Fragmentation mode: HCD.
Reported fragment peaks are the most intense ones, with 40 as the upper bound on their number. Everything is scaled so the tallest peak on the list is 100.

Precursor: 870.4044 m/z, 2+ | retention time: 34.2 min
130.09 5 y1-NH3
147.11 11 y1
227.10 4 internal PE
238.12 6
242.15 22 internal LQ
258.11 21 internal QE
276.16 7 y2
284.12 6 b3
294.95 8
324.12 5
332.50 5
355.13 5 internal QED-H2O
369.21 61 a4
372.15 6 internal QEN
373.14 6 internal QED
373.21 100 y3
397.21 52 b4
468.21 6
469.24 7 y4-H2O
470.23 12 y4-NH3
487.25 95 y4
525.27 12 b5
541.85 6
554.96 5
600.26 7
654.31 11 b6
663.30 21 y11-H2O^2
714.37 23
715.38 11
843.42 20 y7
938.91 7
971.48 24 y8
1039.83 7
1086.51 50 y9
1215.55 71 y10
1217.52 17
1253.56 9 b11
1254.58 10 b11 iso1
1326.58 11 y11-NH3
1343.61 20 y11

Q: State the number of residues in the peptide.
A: 15 residues.

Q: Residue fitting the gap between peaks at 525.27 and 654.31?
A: It works out to 129.04, which fits glutamate (E) (residue mass 129.04).

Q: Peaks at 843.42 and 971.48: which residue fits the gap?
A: The residue mass of glutamine (Q) is 128.06, which matches the gap of 128.06.

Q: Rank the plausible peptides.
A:
#1 (-17.03)-QTALQEDQENINPEK (prob. 0.99)